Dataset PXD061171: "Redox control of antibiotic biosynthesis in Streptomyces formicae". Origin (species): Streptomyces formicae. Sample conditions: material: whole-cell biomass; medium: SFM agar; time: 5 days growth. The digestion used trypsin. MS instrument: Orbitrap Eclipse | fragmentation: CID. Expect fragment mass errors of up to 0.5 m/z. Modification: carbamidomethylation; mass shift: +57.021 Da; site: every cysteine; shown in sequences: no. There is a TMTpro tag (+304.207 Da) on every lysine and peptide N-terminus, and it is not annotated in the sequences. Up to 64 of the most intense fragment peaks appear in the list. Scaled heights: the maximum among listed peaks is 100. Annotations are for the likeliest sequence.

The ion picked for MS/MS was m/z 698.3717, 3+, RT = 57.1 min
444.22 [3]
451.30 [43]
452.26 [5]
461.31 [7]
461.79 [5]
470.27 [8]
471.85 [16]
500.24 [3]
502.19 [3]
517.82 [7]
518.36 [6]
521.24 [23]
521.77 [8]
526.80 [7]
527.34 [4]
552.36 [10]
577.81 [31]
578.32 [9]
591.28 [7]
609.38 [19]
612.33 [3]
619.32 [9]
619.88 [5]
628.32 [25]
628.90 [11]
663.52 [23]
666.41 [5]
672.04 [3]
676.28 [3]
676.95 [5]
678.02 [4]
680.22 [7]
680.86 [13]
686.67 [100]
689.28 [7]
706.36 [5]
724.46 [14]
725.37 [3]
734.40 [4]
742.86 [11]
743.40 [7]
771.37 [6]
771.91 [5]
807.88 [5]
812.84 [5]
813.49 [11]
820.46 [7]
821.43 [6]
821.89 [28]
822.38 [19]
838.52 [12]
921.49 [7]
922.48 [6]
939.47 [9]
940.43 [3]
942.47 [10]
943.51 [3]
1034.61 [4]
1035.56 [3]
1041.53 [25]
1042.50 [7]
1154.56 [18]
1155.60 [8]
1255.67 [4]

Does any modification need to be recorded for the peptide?
No modifications to list.

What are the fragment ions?
451.30 y(1)
552.36 y(2)
609.38 y(3)
724.46 y(4)
838.52 y(5)
939.47 y(6)
470.27 y(6)++
526.80 y(7)++
612.33 b(3)
813.49 b(5)
942.47 b(6)
471.85 b(6)++
1041.53 b(7)
521.24 b(7)++
1154.56 b(8)
577.81 b(8)++
1255.67 b(9)
628.32 b(9)++
742.86 b(11)++
771.37 b(12)++
821.89 b(13)++
706.36 y(4)-H2O
820.46 y(5)-H2O
921.49 y(6)-H2O
1034.61 y(7)-H2O
619.32 b(9)-H2O++
452.26 y(1) M+1
725.37 y(4) M+1
940.43 y(6) M+1
943.51 b(6) M+1
1042.50 b(7) M+1
1155.60 b(8) M+1

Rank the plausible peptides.
SGYSNEVLTNDGTK, probability 99%